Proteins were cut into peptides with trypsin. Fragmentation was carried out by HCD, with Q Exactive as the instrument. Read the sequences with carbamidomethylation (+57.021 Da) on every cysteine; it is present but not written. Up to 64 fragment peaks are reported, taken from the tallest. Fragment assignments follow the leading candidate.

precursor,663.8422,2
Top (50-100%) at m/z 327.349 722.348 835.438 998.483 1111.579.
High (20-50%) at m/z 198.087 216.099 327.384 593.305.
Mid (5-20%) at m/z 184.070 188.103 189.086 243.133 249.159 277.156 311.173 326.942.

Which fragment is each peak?
y7 (835.438), y8 (998.483), y6 (722.348), y9 (1111.579), b2 (216.099), y5 (593.305), b2-H2O (198.087), b3-H2O (311.173), int LY-CO (249.159), a2 (188.103), int LY (277.156), int LE (243.133)

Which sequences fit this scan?
NTLYLEMSSLR 0.99

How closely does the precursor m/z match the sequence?
The error is +3.7 ppm relative to the theoretical m/z of 663.8397.

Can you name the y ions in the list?
y5, y6, y7, y8 and y9.

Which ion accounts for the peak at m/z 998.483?
The peak at m/z 998.483 is y8: the last 8 residues (YLEMSSLR), charge 1+.